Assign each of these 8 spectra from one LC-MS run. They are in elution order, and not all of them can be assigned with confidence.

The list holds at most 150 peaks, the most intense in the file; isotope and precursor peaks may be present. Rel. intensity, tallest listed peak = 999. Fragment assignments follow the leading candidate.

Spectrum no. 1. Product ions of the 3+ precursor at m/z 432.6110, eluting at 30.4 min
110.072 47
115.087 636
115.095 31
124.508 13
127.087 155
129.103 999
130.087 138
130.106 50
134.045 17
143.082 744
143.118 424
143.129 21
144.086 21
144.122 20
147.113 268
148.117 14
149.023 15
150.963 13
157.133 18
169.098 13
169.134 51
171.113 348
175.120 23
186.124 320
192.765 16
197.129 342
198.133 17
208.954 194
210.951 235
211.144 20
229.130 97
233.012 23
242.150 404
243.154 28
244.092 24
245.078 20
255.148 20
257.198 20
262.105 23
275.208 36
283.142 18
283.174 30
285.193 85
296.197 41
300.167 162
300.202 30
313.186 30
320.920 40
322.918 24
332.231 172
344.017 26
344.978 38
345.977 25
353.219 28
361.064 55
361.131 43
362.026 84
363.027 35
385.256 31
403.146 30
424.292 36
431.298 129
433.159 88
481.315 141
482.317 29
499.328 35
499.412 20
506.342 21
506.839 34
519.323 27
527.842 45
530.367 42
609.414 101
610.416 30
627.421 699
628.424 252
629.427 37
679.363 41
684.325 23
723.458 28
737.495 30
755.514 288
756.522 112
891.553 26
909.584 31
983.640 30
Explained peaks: 147.11 is y1; 275.21 is y2; 332.23 is y3; 530.37 is y5; 627.42 is y6; 755.51 is y7; 983.64 is y9; 527.84 is y10^2; 385.26 is y11^3; 143.08 is b2; 242.15 is b3; 313.19 is b4; 129.10 is y1-18; 130.09 is y1-17; 257.20 is y2-18; 909.58 is y8-17; 519.32 is y10-17^2; 115.09 is a2; 285.19 is a4; 143.12 is AV-28 internal; 169.13 is PV-28 internal; 171.11 is AV internal; 186.12 is GK internal; 197.13 is PV internal; 229.13 is GK[Carbamyl] internal; 296.20 is PVV internal; 300.17 is AGK[Carbamyl] internal; 300.20 is K[Carbamyl]K internal; 353.22 is PVVG internal; 424.29 is KPVV internal; 481.32 is PVVGK internal; 130.11 is y1-18 iso1; 144.09 is b2 iso1; 144.12 is AV-28 internal iso1; 148.12 is y1 iso1; 198.13 is PV internal iso1; 243.15 is b3 iso1; 482.32 is PVVGK internal iso1; 628.42 is y6 iso1; 629.43 is y6 iso2; 756.52 is y7 iso1
Top candidate: AAVAGK[Carbamyl]KPVVGKK
ID confidence: almost certain, 98%
Cleavages seen: 9 of 12
Neutral mass: 1294.811 Da

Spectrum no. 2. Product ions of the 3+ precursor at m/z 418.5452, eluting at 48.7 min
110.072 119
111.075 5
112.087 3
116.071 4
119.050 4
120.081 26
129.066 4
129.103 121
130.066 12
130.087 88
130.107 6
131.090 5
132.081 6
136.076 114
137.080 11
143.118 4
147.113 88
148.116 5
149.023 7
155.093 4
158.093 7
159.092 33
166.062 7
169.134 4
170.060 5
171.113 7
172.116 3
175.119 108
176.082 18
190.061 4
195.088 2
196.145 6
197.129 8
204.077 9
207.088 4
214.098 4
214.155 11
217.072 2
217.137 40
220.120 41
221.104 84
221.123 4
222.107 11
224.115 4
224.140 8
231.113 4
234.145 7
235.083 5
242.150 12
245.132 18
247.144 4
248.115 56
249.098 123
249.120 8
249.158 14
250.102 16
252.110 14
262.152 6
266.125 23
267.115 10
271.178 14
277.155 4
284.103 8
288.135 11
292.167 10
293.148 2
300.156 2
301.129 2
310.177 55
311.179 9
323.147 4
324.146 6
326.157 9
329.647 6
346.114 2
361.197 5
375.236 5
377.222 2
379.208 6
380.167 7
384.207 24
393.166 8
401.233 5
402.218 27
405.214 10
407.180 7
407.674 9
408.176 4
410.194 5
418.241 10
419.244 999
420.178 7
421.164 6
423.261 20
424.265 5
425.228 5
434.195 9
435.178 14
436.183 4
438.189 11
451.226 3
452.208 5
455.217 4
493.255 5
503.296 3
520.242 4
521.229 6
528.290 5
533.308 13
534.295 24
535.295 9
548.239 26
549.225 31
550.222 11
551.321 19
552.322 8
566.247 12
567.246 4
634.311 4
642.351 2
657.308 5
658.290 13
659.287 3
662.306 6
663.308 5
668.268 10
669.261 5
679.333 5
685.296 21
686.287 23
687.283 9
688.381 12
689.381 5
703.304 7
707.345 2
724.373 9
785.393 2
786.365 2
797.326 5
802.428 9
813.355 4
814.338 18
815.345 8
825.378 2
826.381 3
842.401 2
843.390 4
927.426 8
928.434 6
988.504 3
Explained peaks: 147.11 is y1; 310.18 is y2; 423.26 is y3; 551.32 is y4; 688.38 is y5; 802.43 is y6; 988.50 is y7; 266.13 is b2; 452.21 is b3; 566.25 is b4; 703.30 is b5; 129.10 is y1-18; 130.09 is y1-17; 292.17 is y2-18; 293.15 is y2-17; 533.31 is y4-18; 534.30 is y4-17; 785.39 is y6-17; 248.12 is b2-18; 249.10 is b2-17; 434.20 is b3-18; 435.18 is b3-17; 548.24 is b4-18; 549.23 is b4-17; 685.30 is b5-18; 686.29 is b5-17; 813.36 is b6-18; 814.34 is b6-17; 407.18 is b6-18^2; 407.67 is b6-17^2; 927.43 is b7-17; 214.16 is QL-28 internal; 224.12 is NH-28 internal; 242.15 is QL internal; 249.16 is LY-28 internal; 252.11 is NH internal; 277.16 is LY internal; 301.13 is WN internal; 324.15 is HW internal; 379.21 is HQL internal; 380.17 is NHQ internal; 405.21 is QLY internal; 438.19 is HWN internal; 493.26 is NHQL internal; 110.07 is Imm-H; 136.08 is Imm-Y; 159.09 is Imm-W; 111.08 is Imm-H iso1; 130.11 is y1-18 iso1; 131.09 is y1-17 iso1; 137.08 is Imm-Y iso1; 148.12 is y1 iso1; 249.12 is b2-18 iso1; 250.10 is b2-17 iso1; 311.18 is y2 iso1; 408.18 is b6-17^2 iso1; 424.27 is y3 iso1; 436.18 is b3-17 iso1; 535.30 is y4-17 iso1; 552.32 is y4 iso1; 567.25 is b4 iso1; 689.38 is y5 iso1; 815.35 is b6-17 iso1; 928.43 is b7-17 iso1
Top candidate: QHWNHQLYK
ID confidence: almost certain, 99%
Cleavages seen: 7 of 8
Neutral mass: 1252.614 Da

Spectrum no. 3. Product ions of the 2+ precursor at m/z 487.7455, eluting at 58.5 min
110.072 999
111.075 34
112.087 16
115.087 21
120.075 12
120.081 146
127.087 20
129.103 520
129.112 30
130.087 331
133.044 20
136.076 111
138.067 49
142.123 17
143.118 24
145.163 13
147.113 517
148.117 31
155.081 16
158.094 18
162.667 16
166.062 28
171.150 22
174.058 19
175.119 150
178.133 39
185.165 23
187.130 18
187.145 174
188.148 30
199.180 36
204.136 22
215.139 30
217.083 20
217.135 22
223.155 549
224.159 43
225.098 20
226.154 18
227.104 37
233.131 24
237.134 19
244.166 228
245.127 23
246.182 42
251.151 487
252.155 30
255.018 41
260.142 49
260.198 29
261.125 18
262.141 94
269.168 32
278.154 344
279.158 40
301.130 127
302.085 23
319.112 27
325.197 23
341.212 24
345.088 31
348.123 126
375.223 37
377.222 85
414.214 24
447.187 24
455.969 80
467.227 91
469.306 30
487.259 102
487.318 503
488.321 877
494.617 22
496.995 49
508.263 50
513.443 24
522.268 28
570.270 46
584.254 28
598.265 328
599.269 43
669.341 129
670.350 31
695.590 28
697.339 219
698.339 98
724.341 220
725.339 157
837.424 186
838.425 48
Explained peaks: 147.11 is y1; 278.15 is y2; 377.22 is y3; 508.26 is y4; 724.34 is y6; 837.42 is y7; 251.15 is b2; 467.23 is b4; 598.27 is b5; 697.34 is b6; 129.10 is y1-18; 130.09 is y1-17; 260.14 is y2-18; 261.13 is y2-17; 223.16 is a2; 570.27 is a5; 669.34 is a6; 217.08 is SE internal; 348.12 is SEM internal; 110.07 is Imm-H; 111.08 is Imm-H iso1; 148.12 is y1 iso1; 224.16 is a2 iso1; 252.16 is b2 iso1; 279.16 is y2 iso1; 599.27 is b5 iso1; 670.35 is a6 iso1; 698.34 is b6 iso1; 725.34 is y6 iso1; 838.43 is y7 iso1
Top candidate: HLSEMVMK
ID confidence: almost certain, 99%
Cleavages seen: 6 of 7
Neutral mass: 973.476 Da

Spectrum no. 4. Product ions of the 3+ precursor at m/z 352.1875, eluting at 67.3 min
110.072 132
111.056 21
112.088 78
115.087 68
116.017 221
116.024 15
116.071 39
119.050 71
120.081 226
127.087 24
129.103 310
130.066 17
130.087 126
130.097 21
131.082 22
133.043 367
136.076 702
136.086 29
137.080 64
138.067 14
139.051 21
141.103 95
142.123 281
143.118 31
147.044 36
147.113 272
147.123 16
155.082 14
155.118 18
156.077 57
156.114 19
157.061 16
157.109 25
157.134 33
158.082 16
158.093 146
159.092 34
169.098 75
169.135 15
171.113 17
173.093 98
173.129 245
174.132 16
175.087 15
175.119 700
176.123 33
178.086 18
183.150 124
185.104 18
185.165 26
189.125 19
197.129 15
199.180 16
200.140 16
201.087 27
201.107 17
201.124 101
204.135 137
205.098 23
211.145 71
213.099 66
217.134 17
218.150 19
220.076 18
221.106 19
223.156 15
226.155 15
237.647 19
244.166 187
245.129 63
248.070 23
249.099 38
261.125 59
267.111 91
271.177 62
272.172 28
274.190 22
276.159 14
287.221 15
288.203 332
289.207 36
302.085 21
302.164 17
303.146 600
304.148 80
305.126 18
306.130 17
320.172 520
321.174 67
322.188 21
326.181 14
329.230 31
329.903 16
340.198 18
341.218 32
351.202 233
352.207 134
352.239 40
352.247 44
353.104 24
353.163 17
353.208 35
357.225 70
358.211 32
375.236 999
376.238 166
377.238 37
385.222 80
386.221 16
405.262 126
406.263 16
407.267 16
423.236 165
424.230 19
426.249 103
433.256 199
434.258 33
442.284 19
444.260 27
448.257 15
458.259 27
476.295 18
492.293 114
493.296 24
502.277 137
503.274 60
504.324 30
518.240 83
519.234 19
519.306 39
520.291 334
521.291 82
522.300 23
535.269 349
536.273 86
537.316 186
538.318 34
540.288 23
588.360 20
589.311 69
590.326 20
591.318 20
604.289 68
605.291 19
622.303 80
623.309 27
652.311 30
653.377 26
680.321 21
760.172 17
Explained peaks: 175.12 is y1; 288.20 is y2; 375.24 is y3; 535.27 is y4; 622.30 is y5; 320.17 is b2; 433.26 is b3; 217.13 is b3^2; 520.29 is b4; 680.32 is b5; 157.11 is y1-18; 158.09 is y1-17; 271.18 is y2-17; 357.23 is y3-18; 358.21 is y3-17; 518.24 is y4-17; 604.29 is y5-18; 302.16 is b2-18; 303.15 is b2-17; 502.28 is b4-18; 405.26 is a3; 492.29 is a4; 173.13 is LS-28 internal; 201.12 is LS internal; 220.08 is SC[Carbamidomethyl]-28 internal; 248.07 is SC[Carbamidomethyl] internal; 112.09 is Imm-R-17; 133.04 is Imm-C(cam); 136.08 is Imm-Y; 137.08 is Imm-Y iso1; 174.13 is LS-28 internal iso1; 176.12 is y1 iso1; 289.21 is y2 iso1; 304.15 is b2-17 iso1; 321.17 is b2 iso1; 376.24 is y3 iso1; 377.24 is y3 iso2; 406.26 is a3 iso1; 434.26 is b3 iso1; 493.30 is a4 iso1; 521.29 is b4 iso1; 536.27 is y4 iso1; 605.29 is y5-18 iso1; 623.31 is y5 iso1
Top candidate: YRLSC[Carbamidomethyl]SLR
ID confidence: almost certain, 99%
Cleavages seen: 6 of 7
Neutral mass: 1053.541 Da

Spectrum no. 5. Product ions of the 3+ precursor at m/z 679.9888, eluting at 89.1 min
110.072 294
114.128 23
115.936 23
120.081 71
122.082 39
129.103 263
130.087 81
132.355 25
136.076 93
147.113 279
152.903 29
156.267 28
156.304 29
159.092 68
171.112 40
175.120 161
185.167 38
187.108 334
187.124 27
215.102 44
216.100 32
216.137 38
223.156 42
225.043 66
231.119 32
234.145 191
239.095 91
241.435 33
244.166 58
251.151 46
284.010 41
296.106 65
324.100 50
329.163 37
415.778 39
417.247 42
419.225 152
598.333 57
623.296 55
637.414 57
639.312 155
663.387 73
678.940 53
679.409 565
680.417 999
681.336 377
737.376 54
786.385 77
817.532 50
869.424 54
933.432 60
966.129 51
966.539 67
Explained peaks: 147.11 is y1; 234.15 is y2; 419.23 is y4; 639.31 is y6; 786.39 is y7; 933.43 is y8; 215.10 is b2; 623.30 is b5; 129.10 is y1-18; 130.09 is y1-17; 216.14 is y2-18; 869.42 is y8-64; 187.11 is a2; 216.10 is SQ internal; 110.07 is Imm-H; 120.08 is Imm-F; 136.08 is Imm-Y
Top candidate: DVDHRLPGSQM[Oxidation]FGYGQSK
ID confidence: highly likely, 90%
Cleavages seen: 8 of 17
Neutral mass: 2036.945 Da

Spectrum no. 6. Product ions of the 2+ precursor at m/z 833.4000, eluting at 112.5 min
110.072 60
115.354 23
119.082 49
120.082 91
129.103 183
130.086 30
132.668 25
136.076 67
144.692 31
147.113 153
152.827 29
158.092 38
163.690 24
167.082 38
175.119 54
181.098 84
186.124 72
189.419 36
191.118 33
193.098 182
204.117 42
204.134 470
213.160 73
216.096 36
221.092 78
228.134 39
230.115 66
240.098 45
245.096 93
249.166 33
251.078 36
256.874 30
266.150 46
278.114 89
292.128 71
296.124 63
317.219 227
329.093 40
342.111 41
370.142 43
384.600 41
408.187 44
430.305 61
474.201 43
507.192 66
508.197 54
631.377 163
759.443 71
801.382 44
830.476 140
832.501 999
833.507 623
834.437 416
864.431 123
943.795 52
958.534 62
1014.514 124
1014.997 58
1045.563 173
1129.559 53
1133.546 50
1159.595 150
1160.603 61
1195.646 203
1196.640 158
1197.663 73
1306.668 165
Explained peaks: 147.11 is y1; 204.13 is y2; 317.22 is y3; 430.31 is y4; 631.38 is y6; 759.44 is y7; 830.48 is y8; 958.53 is y9; 1045.56 is y10; 1159.60 is y11; 1306.67 is y12; 245.10 is b2; 507.19 is b4; 129.10 is y1-18; 130.09 is y1-17; 186.12 is y2-18; 181.10 is b2-64; 296.12 is b3-64; 342.11 is b3-18; 216.10 is SQ internal; 228.13 is NL internal; 474.20 is PDFN internal; 120.08 is Imm-F; 1160.60 is y11 iso1
Top candidate: M[Oxidation]PDFNSQAQSNLLGK
ID confidence: almost certain, 99%
Cleavages seen: 12 of 14
Neutral mass: 1664.785 Da

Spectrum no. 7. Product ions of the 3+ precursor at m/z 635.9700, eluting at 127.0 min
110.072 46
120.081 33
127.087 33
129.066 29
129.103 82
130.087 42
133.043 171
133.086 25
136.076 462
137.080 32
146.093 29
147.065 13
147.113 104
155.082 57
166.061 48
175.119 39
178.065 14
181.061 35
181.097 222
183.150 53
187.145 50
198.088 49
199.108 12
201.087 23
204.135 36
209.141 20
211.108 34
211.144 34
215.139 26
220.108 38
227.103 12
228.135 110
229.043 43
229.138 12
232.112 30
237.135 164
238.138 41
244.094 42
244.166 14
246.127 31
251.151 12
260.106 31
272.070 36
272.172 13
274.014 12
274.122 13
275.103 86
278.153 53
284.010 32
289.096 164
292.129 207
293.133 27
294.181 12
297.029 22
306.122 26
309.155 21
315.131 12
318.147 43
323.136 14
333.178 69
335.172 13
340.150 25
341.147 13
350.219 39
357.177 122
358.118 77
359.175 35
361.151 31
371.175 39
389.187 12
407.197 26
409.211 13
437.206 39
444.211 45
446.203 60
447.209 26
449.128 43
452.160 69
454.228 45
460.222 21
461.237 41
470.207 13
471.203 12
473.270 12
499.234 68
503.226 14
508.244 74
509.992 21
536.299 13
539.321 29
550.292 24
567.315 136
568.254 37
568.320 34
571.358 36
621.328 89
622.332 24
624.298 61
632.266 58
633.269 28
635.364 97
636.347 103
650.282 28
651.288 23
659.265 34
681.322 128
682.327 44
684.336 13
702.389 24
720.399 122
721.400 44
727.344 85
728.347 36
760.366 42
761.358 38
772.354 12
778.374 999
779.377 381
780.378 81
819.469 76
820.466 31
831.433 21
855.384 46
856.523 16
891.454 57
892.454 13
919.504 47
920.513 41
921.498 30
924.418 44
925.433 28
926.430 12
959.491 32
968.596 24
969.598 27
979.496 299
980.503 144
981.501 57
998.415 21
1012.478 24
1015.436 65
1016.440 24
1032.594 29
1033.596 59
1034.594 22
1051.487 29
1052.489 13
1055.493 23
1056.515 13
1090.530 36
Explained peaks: 147.11 is y1; 333.18 is y3; 461.24 is y4; 624.30 is y5; 681.32 is y6; 778.37 is y7; 891.45 is y8; 1051.49 is y9; 228.14 is b2; 357.18 is b3; 454.23 is b4; 567.32 is b5; 727.34 is b6; 1015.44 is b8; 129.10 is y1-18; 130.09 is y1-17; 444.21 is y4-17; 760.37 is y7-18; 211.11 is b2-17; 340.15 is b3-17; 437.21 is b4-17; 550.29 is b5-17; 998.42 is b8-17; 539.32 is a5; 127.09 is PG-28 internal; 155.08 is PG internal; 183.15 is PI-28 internal; 199.11 is EP-28 internal; 211.14 is PI internal; 227.10 is EP internal; 244.09 is NE internal; 246.13 is IC[Carbamidomethyl]-28 internal; 274.12 is IC[Carbamidomethyl] internal; 289.10 is C[Carbamidomethyl]Q internal; 292.13 is YQ internal; 315.13 is QGE internal; 318.15 is PGY internal; 323.14 is NEP-18 internal; 341.15 is NEP internal; 371.18 is PIC[Carbamidomethyl] internal; 446.20 is PGYQ internal; 449.13 is C[Carbamidomethyl]QC[Carbamidomethyl] internal; 499.23 is PIC[Carbamidomethyl]Q internal; 503.23 is PGYQG internal; 632.27 is PGYQGE internal; 659.27 is PIC[Carbamidomethyl]QC[Carbamidomethyl] internal; 772.35 is PIC[Carbamidomethyl]QC[Carbamidomethyl]L internal; 133.04 is Imm-C(cam); 136.08 is Imm-Y; 137.08 is Imm-Y iso1; 229.14 is b2 iso1; 293.13 is YQ internal iso1; 447.21 is PGYQ internal iso1; 568.32 is b5 iso1; 633.27 is PGYQGE internal iso1; 682.33 is y6 iso1; 728.35 is b6 iso1; 779.38 is y7 iso1; 780.38 is y7 iso2; 892.45 is y8 iso1; 1016.44 is b8 iso1; 1052.49 is y9 iso1
Top candidate: INEPIC[Carbamidomethyl]QC[Carbamidomethyl]LPGYQGEK
ID confidence: almost certain, 99%
Cleavages seen: 13 of 15
Neutral mass: 1904.888 Da

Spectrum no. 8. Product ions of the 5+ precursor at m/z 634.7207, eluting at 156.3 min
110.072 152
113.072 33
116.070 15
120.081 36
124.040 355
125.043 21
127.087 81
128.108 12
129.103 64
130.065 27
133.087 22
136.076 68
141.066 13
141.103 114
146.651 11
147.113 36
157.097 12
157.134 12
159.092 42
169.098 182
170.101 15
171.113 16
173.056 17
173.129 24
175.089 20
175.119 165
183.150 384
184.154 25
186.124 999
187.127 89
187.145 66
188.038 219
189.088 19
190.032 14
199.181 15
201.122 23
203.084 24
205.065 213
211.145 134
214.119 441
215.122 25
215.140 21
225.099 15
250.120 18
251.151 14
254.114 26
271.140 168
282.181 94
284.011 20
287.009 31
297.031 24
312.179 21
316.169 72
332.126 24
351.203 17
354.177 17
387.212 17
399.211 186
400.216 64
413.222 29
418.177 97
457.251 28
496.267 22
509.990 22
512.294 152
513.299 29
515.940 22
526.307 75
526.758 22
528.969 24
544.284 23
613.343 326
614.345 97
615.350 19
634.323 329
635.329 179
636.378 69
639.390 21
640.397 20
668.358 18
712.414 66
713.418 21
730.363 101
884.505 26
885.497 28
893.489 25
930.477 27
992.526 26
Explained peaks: 175.12 is y1; 312.18 is y2; 399.21 is y3; 512.29 is y4; 613.34 is y5; 712.41 is y6; 884.51 is y8; 214.12 is b2; 271.14 is b3; 418.18 is b4; 254.11 is b3-17; 354.18 is b4-64; 186.12 is a2; 129.10 is VG-28 internal; 157.10 is VG internal; 173.06 is DG internal; 173.13 is TV-28 internal; 175.09 is AM-28 internal; 183.15 is PI-28 internal; 187.15 is TI-28 internal; 201.12 is TV internal; 203.08 is AM internal; 205.07 is GM[Oxidation] internal; 211.15 is PI internal; 215.14 is TI internal; 225.10 is SH internal; 251.15 is LH internal; 282.18 is PIA internal; 316.17 is IAM internal; 413.22 is PIAM internal; 526.31 is PIAML internal; 639.39 is PIAMLL internal; 110.07 is Imm-H; 184.15 is PI-28 internal iso1; 187.13 is a2 iso1; 215.12 is b2 iso1; 400.22 is y3 iso1; 513.30 is y4 iso1; 614.35 is y5 iso1; 615.35 is y5 iso2; 713.42 is y6 iso1
Top candidate: NVGM[Oxidation]PIAMLLHTDGAHERPGGDATVTISHR
ID confidence: more likely than not, 80%
Could also be: NVGMPIAM[Oxidation]LLHTDGAHERPGGDATVTISHR - less likely, 10%
Positional isomers that this scan does not fully resolve.
Neutral mass: 3168.567 Da

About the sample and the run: Source organism: Homo sapiens. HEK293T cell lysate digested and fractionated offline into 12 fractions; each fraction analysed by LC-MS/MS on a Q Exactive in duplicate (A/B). Digest: trypsin. Tandem mass spectra were obtained by HCD.